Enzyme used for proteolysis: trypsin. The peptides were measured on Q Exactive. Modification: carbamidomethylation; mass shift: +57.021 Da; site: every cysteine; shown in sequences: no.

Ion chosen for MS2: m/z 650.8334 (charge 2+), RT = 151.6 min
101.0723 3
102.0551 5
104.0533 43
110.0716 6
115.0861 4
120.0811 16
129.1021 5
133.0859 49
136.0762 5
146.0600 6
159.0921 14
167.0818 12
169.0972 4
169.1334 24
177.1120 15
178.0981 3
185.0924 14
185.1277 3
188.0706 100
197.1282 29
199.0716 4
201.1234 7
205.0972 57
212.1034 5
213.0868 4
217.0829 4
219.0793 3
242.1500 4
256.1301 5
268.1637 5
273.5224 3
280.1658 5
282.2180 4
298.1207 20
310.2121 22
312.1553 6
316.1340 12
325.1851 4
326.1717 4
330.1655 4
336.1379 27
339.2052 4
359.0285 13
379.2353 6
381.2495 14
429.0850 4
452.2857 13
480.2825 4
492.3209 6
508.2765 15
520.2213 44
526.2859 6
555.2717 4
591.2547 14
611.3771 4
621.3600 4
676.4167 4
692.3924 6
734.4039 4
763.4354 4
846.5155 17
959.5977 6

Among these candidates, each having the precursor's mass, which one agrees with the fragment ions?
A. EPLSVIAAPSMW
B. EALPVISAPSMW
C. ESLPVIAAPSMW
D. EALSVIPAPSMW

C fits best. Matched fragment ions of the b and y series: 5 for A, 4 for B, 7 for C and 4 for D.

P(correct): 99%
Peak annotations:
ion	m/z
y1	205.10
y4	520.22
imm(M)	104.05
y2	336.14
internal-LPV	310.21
internal-PSM-H2O	298.12
b5-H2O	508.28
internal-PVIA	381.25
imm(W)	159.09
y5	591.25
internal-PVIAA	452.29
internal-PSM	316.13
b7-H2O	692.39
b3-H2O	312.16
b5	526.29
a1	102.06
internal-APS	256.13
b6-H2O	621.36
b2	217.08
b8-H2O	763.44
b2-H2O	199.07
b3	330.17